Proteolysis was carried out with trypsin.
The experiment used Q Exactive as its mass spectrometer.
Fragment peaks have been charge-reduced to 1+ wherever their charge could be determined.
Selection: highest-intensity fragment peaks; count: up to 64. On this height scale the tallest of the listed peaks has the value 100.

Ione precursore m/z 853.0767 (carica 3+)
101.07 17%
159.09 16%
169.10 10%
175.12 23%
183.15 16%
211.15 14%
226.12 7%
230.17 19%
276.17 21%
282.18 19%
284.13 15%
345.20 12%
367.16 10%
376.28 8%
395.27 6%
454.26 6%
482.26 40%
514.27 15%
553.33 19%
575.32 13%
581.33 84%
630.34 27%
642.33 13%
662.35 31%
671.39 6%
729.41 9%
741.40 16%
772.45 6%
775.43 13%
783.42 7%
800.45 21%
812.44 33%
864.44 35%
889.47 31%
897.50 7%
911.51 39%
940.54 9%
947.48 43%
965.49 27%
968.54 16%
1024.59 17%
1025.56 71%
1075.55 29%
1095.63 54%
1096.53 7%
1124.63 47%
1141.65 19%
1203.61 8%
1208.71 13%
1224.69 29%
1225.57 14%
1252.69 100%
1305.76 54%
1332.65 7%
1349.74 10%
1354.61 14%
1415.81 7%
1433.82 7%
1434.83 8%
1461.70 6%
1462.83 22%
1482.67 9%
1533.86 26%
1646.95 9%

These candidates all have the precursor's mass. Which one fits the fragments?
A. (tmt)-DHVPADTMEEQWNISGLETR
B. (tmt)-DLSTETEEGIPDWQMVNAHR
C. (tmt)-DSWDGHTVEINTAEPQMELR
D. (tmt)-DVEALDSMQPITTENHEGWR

A

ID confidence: firm
Peak identities:
175.12 y1 +R
276.17 y2 +T
575.32 y5 +GLE
662.35 y6 +S
775.43 y7 +I
889.47 y8 +N
1075.55 y9 +W
1203.61 y10 +Q
1332.65 y11 +E
1461.70 y12 +E
345.20 b1 +(tmt)-D
482.26 b2 +H
581.33 b3 +V
864.44 b6 +PAD
965.49 b7 +T
1096.53 b8 +M
1225.57 b9 +E
1354.61 b10 +E
1482.67 b11 +Q
947.48 b7-18
454.26 a2
553.33 a3
284.13 PAD internal
101.07 Q immonium
159.09 W immonium
230.17 whole tag